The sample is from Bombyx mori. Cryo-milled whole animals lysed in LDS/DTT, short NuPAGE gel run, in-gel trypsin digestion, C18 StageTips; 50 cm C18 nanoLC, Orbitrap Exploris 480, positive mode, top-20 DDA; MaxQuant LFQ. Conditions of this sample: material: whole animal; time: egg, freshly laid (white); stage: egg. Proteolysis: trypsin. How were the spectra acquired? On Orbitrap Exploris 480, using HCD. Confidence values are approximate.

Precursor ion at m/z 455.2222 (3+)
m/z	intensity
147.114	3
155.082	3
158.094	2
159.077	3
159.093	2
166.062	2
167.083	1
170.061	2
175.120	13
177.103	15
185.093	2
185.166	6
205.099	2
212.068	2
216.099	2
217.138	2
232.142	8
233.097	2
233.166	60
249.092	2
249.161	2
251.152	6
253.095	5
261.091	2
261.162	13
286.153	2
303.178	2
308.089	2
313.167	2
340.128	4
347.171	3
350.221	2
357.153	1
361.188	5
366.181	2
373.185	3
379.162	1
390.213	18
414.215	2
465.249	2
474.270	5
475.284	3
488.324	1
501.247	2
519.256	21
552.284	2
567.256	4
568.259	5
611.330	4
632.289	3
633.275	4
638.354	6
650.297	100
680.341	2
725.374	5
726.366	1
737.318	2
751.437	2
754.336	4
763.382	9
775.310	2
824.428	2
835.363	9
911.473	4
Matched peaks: a2 (177.103), y1 (175.120), y4 (474.270), y3 (361.188), y6 (725.374), y5 (611.330), y8 (911.473), b2 (205.099), y1-NH3 (158.094)
Candidates, best first:
1) GFTM(+15.99)SVNHLADR, probability 0.90
Modified residues: oxidation on M4 | Chemical formula: C57H90N18O19S | Monoisotopic mass: 1362.6350 Da | Bond coverage: 7 of 11 | Observed mass: 1362.645 Da